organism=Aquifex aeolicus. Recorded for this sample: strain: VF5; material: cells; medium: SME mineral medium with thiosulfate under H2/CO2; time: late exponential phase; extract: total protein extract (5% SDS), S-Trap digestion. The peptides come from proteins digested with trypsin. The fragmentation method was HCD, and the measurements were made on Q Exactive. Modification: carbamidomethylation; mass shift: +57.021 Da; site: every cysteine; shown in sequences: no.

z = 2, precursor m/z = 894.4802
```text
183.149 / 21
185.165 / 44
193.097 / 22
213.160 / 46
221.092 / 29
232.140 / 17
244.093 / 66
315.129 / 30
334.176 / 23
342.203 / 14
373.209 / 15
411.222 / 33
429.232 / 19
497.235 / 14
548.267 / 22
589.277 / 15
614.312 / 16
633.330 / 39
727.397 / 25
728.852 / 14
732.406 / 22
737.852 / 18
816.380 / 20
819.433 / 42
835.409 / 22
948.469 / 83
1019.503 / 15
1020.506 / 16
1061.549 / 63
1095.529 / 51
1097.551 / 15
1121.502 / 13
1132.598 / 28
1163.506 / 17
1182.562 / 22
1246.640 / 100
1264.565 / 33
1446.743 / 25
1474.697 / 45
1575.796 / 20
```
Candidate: VIESINAIESVSTNVGR, probability 99%
Elemental formula: C75H130N22O28
Precursor mass error: +1.9 ppm
Bond coverage: 11 of 16
Order not fixed by the main ion series: V1-I2, S12-V15, G16-R17
Marked peaks: 1246.640 y12, 948.469 y9, 1061.549 y10, 213.160 b2, 185.165 a2, 819.433 y8, 633.330 y6, 411.222 b4-H2O, 1132.598 y11, 727.397 b7, 1446.743 y14, 732.406 y7, 1575.796 y15, 429.232 b4, 232.140 y2, 342.203 b3